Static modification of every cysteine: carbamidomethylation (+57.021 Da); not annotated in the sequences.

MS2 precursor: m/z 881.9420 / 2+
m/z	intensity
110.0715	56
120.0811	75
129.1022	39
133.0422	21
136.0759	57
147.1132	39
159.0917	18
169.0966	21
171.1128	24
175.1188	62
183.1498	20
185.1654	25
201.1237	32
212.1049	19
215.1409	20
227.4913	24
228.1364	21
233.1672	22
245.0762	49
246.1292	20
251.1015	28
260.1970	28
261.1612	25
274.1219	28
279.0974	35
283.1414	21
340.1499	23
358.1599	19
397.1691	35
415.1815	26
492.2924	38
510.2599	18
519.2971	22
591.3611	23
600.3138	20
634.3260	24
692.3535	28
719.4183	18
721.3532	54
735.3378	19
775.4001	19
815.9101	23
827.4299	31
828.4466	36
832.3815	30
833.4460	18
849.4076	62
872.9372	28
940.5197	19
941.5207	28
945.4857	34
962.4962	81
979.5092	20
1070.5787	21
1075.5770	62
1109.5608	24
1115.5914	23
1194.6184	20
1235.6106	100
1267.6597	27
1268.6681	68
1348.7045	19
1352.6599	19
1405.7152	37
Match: EDLGLCLLQSDCVLK [99%]
PTMs: only the fixed ones | Chemical formula: C74H127N19O26S2 | Calculated monoisotopic mass: 1761.8641 Da | Precursor mass error: +3.0 ppm | Bonds covered: 12 of 14 | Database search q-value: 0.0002 | From protein: Cytochrome c oxidase assembly factor 5 (COA5, Q3ZCK8) | Protein positions: 19-33 | Observed mass: 1761.869 Da | Order not fixed by the main ion series: E1-D2, C12-V13
Identified fragments: {"y1-H2O": 129.10, "immonium C(cam)": 133.04, "y1": 147.11, "b2": 245.08, "y2": 260.20, "b3-H2O": 340.15, "b3": 358.16, "b4-H2O": 397.17, "b4": 415.18, "b5-H2O": 510.26, "y4": 519.30, "y5": 634.33, "y6": 721.35, "y7-NH3": 832.38, "y7": 849.41, "precursor-H2O++": 872.94, "y8": 962.50, "y9": 1075.58, "y10": 1235.61, "y11": 1348.70, "y12": 1405.72}

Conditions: Sample origin: Bos taurus. Conditions of this sample: strain: Holstein; material: rumen epithelium. The digestion used trypsin. The peptide ions were fragmented by HCD; the mass spectrometer was Q Exactive HF.